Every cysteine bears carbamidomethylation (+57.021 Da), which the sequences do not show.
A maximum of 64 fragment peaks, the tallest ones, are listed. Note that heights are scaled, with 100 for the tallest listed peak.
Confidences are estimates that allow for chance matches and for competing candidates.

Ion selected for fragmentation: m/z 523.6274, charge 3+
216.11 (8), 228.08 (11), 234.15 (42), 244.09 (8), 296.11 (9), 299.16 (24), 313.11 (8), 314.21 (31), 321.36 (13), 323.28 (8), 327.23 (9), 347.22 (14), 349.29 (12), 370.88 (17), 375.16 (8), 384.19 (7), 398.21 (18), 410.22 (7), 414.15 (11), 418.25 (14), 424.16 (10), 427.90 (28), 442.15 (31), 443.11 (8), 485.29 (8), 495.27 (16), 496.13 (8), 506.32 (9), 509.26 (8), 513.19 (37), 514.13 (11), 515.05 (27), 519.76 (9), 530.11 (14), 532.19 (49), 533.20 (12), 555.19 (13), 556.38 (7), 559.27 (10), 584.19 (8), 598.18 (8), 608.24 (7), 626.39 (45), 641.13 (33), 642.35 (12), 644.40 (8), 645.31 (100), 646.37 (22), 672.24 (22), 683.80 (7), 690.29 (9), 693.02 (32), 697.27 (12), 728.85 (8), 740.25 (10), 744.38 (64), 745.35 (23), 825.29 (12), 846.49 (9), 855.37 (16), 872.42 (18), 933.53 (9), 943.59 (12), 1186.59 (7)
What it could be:
1) IAPTDGAAQVLNAISK [confident]
Modified residues: none; Molecular formula: C68H117N19O23; Bond coverage: 13 of 15; Organism: Bacillus subtilis; Measured neutral mass: 1567.860 Da; Residues whose order the peaks leave open: D5-G6, S15-K16
Annotation: 234.15 = y2, 347.22 = y3, 418.25 = y4, 532.19 = y5, 645.31 = y6, 323.28 = y6 2+, 744.38 = y7, 872.42 = y8, 943.59 = y9, 1186.59 = y12, 644.40 = y13 2+, 693.02 = y14 2+, 728.85 = y15 2+, 555.19 = b6, 626.39 = b7, 697.27 = b8, 349.29 = b8 2+, 825.29 = b9, 519.76 = b11 2+, 216.11 = y2-H2O, 427.90 = y8-H2O 2+, 683.80 = y14-H2O 2+, 608.24 = b7-H2O, 533.20 = y5 13C, 646.37 = y6 13C, 745.35 = y7 13C

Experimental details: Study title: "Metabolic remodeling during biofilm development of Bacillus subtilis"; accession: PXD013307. The analysed material came from Bacillus subtilis subsp. subtilis NCIB 3610 = ATCC 6051 = DSM 10. Recorded for this sample: strain: NCIB 3610; material: pellicle biofilm cells; time: 32 h. Cleaved with trypsin. Peptides were fragmented with HCD. Fragment m/z values are accurate only to about 0.5.